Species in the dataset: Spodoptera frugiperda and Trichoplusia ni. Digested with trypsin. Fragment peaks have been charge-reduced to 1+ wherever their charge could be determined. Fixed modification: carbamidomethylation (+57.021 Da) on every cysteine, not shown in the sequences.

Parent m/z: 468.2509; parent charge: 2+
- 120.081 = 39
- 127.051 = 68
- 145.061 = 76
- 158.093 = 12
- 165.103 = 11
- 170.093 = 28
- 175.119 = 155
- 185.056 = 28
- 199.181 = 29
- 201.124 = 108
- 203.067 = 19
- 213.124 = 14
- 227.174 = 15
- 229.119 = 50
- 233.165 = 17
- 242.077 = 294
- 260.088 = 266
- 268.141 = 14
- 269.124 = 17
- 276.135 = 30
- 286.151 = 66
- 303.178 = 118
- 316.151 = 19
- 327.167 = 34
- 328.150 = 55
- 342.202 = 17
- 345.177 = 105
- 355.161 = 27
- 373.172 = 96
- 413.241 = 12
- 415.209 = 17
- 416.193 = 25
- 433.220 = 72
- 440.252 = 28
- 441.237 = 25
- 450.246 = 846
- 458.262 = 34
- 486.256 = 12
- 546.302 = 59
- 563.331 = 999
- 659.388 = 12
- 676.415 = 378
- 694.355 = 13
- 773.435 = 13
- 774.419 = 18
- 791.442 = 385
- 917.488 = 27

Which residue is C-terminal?
R, arginine.

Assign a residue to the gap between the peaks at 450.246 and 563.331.
Observed 113.085, residue mass 113.084, matched to leucine or isoleucine (L/I).

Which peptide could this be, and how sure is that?
GSDLLFQR
Confidence: very high, 99%

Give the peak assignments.
563.331	y4
450.246	y3
791.442	y6
676.415	y5
242.077	b3-H2O
260.088	b3
175.119	y1
303.178	y2
201.124	DL-CO internal
345.177	a4
373.172	b4
145.061	b2
433.220	y3-NH3
127.051	b2-H2O
286.151	y2-NH3
546.302	y4-NH3
229.119	DL internal
120.081	F immonium
458.262	a5
276.135	FQ internal
199.181	LL-CO internal
185.056	SD-H2O internal
355.161	b4-H2O
316.151	SDL internal
203.067	SD internal
774.419	y6-NH3
342.202	DLL internal
227.174	LL internal
773.435	y6-H2O
659.388	y5-NH3
158.093	y1-NH3
486.256	b5

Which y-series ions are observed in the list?
y1, y2, y3, y4, y5 and y6.

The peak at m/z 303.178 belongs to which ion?
The identity of the m/z 303.178 peak is y2: the last 2 residues (QR), charge 1+.

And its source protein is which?
Phosphotransferase (LOC118276330, A0A9R0EDS2, Spodoptera frugiperda), residues 311 to 318 (not unique: other genes encoding it, 1).

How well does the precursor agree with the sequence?
Calc. m/z 468.2509, error 0.0 ppm.